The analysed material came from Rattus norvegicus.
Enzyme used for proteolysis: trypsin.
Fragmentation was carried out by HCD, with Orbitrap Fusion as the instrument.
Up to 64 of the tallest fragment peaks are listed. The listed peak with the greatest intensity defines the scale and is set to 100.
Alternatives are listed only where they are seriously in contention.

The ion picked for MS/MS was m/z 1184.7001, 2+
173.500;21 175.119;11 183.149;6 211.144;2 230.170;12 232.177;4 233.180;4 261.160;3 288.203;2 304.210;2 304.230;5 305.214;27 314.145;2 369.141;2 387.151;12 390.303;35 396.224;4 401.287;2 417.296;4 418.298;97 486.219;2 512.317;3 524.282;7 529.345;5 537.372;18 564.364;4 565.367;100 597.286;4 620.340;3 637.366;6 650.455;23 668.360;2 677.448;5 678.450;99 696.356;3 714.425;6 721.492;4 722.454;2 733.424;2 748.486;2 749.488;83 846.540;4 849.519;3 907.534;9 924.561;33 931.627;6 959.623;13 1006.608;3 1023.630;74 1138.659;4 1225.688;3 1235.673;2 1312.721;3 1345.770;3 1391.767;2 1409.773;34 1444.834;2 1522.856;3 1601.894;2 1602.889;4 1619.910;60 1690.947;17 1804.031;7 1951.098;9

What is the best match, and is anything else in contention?
[TMTpro]-LFLAPLPSSDVPLGQQLLR
Probability: 99%

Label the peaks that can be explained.
175.12 -> y1; 288.20 -> y2; 401.29 -> y3; 529.35 -> y4; 714.43 -> y6; 924.56 -> y8; 1023.63 -> y9; 512.32 -> y9++; 1138.66 -> y10; 1225.69 -> y11; 1312.72 -> y12; 1409.77 -> y13; 1522.86 -> y14; 1619.91 -> y15; 1690.95 -> y16; 1804.03 -> y17; 1951.10 -> y18; 418.30 -> b1; 565.37 -> b2; 678.45 -> b3; 749.49 -> b4; 846.54 -> b5; 959.62 -> b6; 1345.77 -> b10; 1444.83 -> b11; 907.53 -> y8-NH3; 1006.61 -> y9-NH3; 1391.77 -> y13-H2O; 1601.89 -> y15-H2O; 1602.89 -> y15-NH3; 390.30 -> a1; 537.37 -> a2; 650.46 -> a3; 721.49 -> a4; 931.63 -> a6; 183.15 -> int. PL-CO; 211.14 -> int. PL; 261.16 -> int. FL; 314.15 -> int. GQQ; 387.15 -> int. PSSD; 396.22 -> int. PLGQ; 486.22 -> int. PSSDV; 524.28 -> int. PLGQQ; 597.29 -> int. PLPSSD; 637.37 -> int. PLGQQL; 305.21 -> intact tag

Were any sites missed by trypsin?
No missed sites.

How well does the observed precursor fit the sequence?
Theoretical m/z 1184.6998; mass error +0.2 ppm.

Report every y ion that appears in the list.
y1, y2, y3, y4, y6, y8, y9, y10, y11, y12, y13, y14, y15, y16, y17 and y18.